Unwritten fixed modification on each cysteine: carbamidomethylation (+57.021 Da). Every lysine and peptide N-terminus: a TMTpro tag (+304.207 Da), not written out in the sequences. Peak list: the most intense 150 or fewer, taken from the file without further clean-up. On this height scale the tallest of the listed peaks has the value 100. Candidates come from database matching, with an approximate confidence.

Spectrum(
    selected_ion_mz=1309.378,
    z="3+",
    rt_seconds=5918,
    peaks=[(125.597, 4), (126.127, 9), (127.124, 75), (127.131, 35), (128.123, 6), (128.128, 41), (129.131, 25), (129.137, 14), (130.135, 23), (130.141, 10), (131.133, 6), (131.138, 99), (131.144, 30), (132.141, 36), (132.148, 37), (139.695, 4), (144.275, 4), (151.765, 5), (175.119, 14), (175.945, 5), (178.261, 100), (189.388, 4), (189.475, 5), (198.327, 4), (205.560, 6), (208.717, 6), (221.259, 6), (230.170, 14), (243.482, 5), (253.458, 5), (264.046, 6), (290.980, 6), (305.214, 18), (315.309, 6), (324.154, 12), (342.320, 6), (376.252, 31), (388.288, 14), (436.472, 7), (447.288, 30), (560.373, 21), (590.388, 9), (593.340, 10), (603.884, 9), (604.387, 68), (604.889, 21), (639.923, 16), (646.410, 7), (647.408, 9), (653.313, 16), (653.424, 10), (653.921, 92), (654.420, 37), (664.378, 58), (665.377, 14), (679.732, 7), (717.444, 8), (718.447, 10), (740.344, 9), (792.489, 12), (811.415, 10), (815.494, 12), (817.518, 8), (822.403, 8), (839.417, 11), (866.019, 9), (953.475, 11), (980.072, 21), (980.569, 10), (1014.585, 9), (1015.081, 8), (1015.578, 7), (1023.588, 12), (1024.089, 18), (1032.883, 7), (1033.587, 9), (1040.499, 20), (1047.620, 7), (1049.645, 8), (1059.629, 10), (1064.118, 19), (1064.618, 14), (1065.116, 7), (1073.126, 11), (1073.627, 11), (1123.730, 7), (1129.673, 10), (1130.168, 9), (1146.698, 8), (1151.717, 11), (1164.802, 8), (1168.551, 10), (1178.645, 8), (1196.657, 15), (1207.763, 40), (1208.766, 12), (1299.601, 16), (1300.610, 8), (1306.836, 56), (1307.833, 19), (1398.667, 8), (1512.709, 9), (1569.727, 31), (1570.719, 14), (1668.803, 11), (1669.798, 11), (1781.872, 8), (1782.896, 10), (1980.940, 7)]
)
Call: AALSAGKVPPETIDSVIVGNVMQSSSDAAYLAR [0.99]
Modifications: only the fixed ones
Elemental formula: C159[13C]14H287N41[15N]4O55S
Calculated mass: 3925.1116 Da
Backbone bonds with an ion: 23 of 32
Organism: Mus musculus
Precursor neutral mass: 3925.112 Da
Order taken from the database: G6-K7, P9-E11, I13-D14, S25-D27, A29-A32
Peak assignments:
reporter ion	131.138
b8++	653.921
reporter ion	127.124
b7++	604.387
y6	664.378
b8	1306.836
reporter ion	128.128
b7	1207.763
reporter ion	132.148
b8++ M+1	654.420
reporter ion	132.141
reporter ion	127.131
b1	376.252
y15	1569.727
reporter ion	131.144
b2	447.288
reporter ion	129.131
reporter ion	130.135
b3	560.373
b7++ M+1	604.889
b14++	980.072
y10	1040.499
b8 M+1	1307.833
b16-H2O++	1064.118
cleaved tag	305.214
b15++ M+1	1024.089
int. PPETID	653.313
y12	1299.601
y15 M+1	1570.719
y1	175.119
y6 M+1	665.377
reporter ion	129.137
b16-H2O++ M+1	1064.618
b15++	1023.588
b11++	815.494
b7 M+1	1208.766
int. PPE	324.154
y16 M+1	1669.798
y16	1668.803
b16++ M+1	1073.627
b16++	1073.126
y9	953.475
b17++	1129.673
y5	593.340
reporter ion	130.141
b5	718.447
b14++ M+1	980.569
y11	1168.551
b4	647.408
b12++	866.019
b17++ M+1	1130.168
reporter ion	126.127
y14	1512.709
b15-H2O++	1014.585
y17	1781.872
b15-H2O++ M+1	1015.081
y12 M+1	1300.610
y13	1398.667
b15-H2O++ M+2	1015.578
b16-H2O++ M+2	1065.116
reporter ion	131.133
reporter ion	128.123

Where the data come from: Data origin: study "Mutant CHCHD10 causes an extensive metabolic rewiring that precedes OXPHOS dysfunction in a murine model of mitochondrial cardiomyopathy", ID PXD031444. The sample originates from Mus musculus. Experimental condition: material: heart. Protein cleavage by trypsin. Instrument and fragmentation method: Orbitrap Fusion Lumos, HCD.